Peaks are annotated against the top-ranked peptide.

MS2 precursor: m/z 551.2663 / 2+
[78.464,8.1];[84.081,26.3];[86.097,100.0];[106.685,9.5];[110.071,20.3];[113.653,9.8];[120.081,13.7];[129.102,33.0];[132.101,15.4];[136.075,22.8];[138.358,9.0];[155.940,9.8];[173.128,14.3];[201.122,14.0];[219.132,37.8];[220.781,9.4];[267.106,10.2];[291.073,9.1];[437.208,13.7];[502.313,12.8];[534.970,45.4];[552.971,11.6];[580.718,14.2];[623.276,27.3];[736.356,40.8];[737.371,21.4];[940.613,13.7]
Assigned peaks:
  86.097 immonium L/I
  110.071 immonium H
  132.101 y1
  201.122 y2-H2O
  219.132 y2
  267.106 b2
  437.208 b4
  623.276 b6
  736.356 b7
Ranked matches: {"HEAVGEIM(ox)SL": "confident, 99%"}
Monoisotopic mass: 1100.5172 Da
Explained intensity: 49%
Bond coverage: 6 of 9
Protein's organism: Homo sapiens

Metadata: The sample was sourced from Homo sapiens. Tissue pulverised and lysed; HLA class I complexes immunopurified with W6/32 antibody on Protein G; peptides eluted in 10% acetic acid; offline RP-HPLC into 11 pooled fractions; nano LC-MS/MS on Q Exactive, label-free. Sample conditions: material: kidney tumour tissue; clinical group: renal cell carcinoma; extract: HLA class I immunopeptides (W6/32 immunoprecipitation); fraction: 5. A protease was not used on the sample before the peptides were measured. Acquisition was done on Q Exactive HF.